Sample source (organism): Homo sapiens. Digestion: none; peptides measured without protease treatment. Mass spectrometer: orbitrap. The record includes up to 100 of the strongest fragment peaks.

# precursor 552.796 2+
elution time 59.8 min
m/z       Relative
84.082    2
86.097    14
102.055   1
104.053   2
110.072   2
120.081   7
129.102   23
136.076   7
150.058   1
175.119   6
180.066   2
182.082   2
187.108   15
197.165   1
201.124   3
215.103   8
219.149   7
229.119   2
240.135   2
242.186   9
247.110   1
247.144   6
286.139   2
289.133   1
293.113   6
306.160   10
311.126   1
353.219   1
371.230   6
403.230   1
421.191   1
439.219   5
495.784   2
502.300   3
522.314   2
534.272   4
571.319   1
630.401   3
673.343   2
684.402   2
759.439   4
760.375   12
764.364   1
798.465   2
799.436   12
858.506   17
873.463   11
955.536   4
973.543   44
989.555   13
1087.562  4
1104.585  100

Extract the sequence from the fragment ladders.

Precursor m/z 552.796, charge 2+, neutral mass 1103.577 Da.

Take water plus a proton (19.018) as the start and read the y series from the C-terminus:
y1 150.058: +131.040 = M
y2 306.160: +156.102 = R
y3 421.191: +115.031 = D
y4 534.272: +113.081 = L/I
y? 989.555: +455.283 = an unassigned stretch
Interval from the last y ion to the full peptide (MH+): 115.03 = D

b-ion series, N-terminus onward, starting at 1.007 (a proton):
b2 215.103: +214.096 = a mass that would fit D + V
b? 571.319: +356.216 = an unassigned stretch
b? 684.402: +113.083 = L/I
b? 799.436: +115.034 = D
b? 955.536: +156.100 = R
(MH+ - H2O) less the final b ion: 131.04 = M

Given the precursor mass, the b ion at 215.103 and the y ion at 989.555 break bonds that are 99.07 apart: V

Reading, N- to C-terminus: DV{356.216}LDRM (unresolved stretches are given as masses). Mass does not tell L from I, so L stands for either.

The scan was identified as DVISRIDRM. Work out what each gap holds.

Gap 356.216 -> ISR (356.217)
The peptide's calculated mass is 1103.576 Da.

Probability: 0.99
Marked peaks: 1104.585 [p+], 187.108 [a2+], 86.097 [immonium L/I], 989.555 [y8+], 799.436 [b7+], 760.375 [y6-NH3+], 873.463 [y7-NH3+], 306.160 [y2+], 215.103 [b2+], 534.272 [y4+], 955.536 [b8+], 104.053 [immonium M], 684.402 [b6+], 673.343 [y5-NH3+], 571.319 [b5+], 150.058 [y1+], 421.191 [y3+], 289.133 [y2-NH3+]